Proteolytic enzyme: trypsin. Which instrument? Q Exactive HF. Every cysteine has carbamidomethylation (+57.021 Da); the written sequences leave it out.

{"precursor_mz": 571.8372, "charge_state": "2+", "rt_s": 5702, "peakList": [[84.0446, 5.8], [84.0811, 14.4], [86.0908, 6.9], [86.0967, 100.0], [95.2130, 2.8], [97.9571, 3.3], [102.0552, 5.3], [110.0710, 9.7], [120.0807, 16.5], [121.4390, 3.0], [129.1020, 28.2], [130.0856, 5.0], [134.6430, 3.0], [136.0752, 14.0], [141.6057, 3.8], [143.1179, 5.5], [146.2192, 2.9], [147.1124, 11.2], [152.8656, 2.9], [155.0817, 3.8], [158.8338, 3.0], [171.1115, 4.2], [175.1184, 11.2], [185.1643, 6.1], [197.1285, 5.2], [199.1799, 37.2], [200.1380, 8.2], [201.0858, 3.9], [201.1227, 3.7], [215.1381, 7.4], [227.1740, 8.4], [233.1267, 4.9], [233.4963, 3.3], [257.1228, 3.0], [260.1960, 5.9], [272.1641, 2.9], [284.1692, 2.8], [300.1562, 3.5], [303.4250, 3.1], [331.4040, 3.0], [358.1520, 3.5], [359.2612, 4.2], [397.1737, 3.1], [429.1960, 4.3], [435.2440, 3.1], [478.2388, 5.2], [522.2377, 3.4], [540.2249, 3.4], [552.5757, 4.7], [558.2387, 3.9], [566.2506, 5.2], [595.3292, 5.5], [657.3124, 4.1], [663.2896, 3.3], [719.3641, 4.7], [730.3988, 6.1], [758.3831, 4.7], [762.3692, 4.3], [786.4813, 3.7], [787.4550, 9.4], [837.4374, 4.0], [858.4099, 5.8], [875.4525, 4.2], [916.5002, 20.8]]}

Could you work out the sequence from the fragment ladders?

The neutral mass of the precursor (m/z 571.8372, 2+) is 1141.660 Da.

From a start of water plus a proton (19.018), the y ions read from the C-terminal end:
y1 147.1124: +128.0946 = K
y2 260.1960: +113.0836 = L/I
y3 359.2612: +99.0652 = V
y ion 787.4550: +428.1938 = a gap that this step does not resolve
y ion 916.5002: +129.0452 = E
Step from the last y ion to MH+: 226.17 = perhaps L/I + L/I

These singly charged ions give only part of the sequence: {226.17}E{428.1938}VLK. L is written for L/I.

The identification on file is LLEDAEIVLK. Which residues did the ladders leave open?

226.17: LL, 226.168 by calculation
428.1938: DAEI, 428.191 by calculation
Peptide mass: 1141.659 Da (calculated).

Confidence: 0.99
Fragment ions: imm. L/I at 86.10; a2 at 199.18; y1-H2O at 129.10; y8 at 916.50; imm. K-NH3 at 84.08; y1 at 147.11; y7 at 787.46; b2 at 227.17; y2 at 260.20; imm. E-H2O at 84.04; imm. E at 102.06; y1-NH3 at 130.09; int(LEDA) at 429.20; y3 at 359.26; int(AE) at 201.09